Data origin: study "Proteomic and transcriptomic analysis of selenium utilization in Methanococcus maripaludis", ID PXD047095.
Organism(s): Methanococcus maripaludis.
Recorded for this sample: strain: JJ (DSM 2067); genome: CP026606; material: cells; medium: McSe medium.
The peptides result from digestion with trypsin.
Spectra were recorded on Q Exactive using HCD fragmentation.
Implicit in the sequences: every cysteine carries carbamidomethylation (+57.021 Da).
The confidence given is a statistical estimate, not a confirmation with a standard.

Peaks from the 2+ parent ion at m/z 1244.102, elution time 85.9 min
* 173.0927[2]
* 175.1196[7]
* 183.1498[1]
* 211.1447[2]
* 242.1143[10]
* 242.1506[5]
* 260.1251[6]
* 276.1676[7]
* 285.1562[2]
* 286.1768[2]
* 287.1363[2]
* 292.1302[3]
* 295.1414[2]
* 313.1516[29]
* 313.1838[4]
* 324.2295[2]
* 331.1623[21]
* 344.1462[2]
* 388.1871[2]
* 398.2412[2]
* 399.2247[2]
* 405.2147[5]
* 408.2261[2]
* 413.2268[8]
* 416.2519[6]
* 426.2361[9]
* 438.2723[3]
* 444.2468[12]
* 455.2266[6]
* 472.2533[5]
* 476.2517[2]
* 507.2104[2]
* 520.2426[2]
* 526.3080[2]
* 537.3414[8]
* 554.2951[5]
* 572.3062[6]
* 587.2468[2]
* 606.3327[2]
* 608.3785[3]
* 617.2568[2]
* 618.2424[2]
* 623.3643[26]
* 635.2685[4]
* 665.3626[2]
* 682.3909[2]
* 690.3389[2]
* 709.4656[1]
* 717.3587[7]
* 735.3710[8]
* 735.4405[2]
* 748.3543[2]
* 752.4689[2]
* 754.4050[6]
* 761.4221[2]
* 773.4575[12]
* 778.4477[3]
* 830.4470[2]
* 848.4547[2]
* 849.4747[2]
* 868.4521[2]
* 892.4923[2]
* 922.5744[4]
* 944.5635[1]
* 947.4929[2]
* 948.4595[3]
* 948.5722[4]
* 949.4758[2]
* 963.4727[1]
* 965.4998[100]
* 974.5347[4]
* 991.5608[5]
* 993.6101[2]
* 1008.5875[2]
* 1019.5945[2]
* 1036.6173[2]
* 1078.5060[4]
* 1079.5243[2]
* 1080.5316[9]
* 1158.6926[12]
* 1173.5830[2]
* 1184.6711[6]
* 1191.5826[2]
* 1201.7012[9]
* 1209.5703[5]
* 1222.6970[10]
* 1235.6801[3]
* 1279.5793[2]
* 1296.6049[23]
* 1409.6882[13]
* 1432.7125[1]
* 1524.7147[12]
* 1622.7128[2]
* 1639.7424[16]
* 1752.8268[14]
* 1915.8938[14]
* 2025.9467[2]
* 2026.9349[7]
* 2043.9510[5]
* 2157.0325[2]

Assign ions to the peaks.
{"173.0927": "internal AT", "175.1196": "y1", "183.1498": "internal PI-CO", "211.1447": "internal PI", "242.1143": "b3-H2O", "242.1506": "internal IQ", "260.1251": "b3", "276.1676": "y2", "286.1768": "internal TAI", "292.1302": "internal QY", "313.1516": "b4-H2O", "331.1623": "b4", "344.1462": "internal LDD", "405.2147": "internal IQY", "413.2268": "y3", "416.2519": "a5", "426.2361": "b5-H2O", "444.2468": "b5", "476.2517": "internal AIQY", "507.2104": "internal YLDD", "520.2426": "internal QYLD", "526.3080": "y4", "554.2951": "b6-H2O", "572.3062": "b6", "606.3327": "y5-NH3", "623.3643": "y5", "690.3389": "internal PNMPIH", "717.3587": "b7-H2O", "735.3710": "b7", "754.4050": "y6", "830.4470": "b8-H2O", "848.4547": "b8", "868.4521": "y7", "947.4929": "y8-H2O", "963.4727": "b9", "965.4998": "y8", "1078.5060": "b10", "1080.5316": "y9", "1173.5830": "b11-H2O", "1191.5826": "b11", "1209.5703": "y10", "1279.5793": "y11-NH3", "1296.6049": "y11", "1409.6882": "y12", "1524.7147": "y13", "1622.7128": "y14-NH3", "1639.7424": "y14", "1752.8268": "y15", "1915.8938": "y16", "2025.9467": "y17-H2O", "2026.9349": "y17-NH3", "2043.9510": "y17", "2157.0325": "y18"}

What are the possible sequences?
SATAIQYLDDISEDPNMPIHTR
Confidence: very strong, 99%
Other candidates: nothing close

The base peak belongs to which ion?
At m/z 965.4998 the ion is y8, which denotes the last 8 residues (PNMPIHTR), charge 1+.